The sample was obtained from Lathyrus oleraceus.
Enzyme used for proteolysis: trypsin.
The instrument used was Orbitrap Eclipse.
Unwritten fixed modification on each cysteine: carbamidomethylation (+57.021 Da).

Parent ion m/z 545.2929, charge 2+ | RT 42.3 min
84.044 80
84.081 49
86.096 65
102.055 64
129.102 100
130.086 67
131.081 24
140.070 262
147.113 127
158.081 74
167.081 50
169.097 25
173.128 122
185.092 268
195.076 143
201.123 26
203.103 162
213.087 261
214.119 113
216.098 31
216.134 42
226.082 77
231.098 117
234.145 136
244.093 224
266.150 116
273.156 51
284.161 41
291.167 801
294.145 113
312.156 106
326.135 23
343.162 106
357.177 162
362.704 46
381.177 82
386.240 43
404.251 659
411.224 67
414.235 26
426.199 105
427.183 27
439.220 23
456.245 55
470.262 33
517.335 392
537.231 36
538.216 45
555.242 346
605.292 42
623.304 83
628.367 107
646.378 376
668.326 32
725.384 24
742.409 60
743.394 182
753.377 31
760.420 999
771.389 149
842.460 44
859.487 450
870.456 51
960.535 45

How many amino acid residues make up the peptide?
Its length is 10 residues.

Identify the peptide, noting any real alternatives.
ETVNEIIGSK, 99%

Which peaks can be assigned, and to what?
mz,ion
760.420,y7
291.167,y3
404.251,y4
859.487,y8
517.335,y5
646.378,y6
555.242,b5-H2O
213.087,b2-H2O
244.093,internal-NE
743.394,y7-NH3
357.177,internal-NEI
203.103,a2
234.145,y2
147.113,y1
173.128,internal-TV-CO
231.098,b2
214.119,internal-VN
628.367,y6-H2O
312.156,b3-H2O
343.162,internal-VNE
426.199,b4-H2O
129.102,y1-H2O
84.044,imm E-H2O
226.082,internal-NE-H2O
130.086,y1-NH3
86.096,imm L/I
102.055,a1
742.409,y7-H2O
456.245,internal-VNEI
273.156,y3-H2O
84.081,imm K-NH3
960.535,y9
842.460,y8-NH3
386.240,y4-H2O
216.134,y2-H2O
470.262,internal-NEII
668.326,b6-H2O
216.098,internal-NE-CO
427.183,b4-NH3
201.123,internal-TV

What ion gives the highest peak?
It is y7 at m/z 760.420: the last 7 residues (NEIIGSK), charge 1+.

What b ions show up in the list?
b2.

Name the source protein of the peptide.
Cyanobacterial aminoacyl-tRNA synthetase CAAD domain-containing protein (KIW84_045588, A0A9D4XJG1, Pisum sativum), residues 158 to 167.

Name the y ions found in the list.
y1, y2, y3, y4, y5, y6, y7, y8 and y9.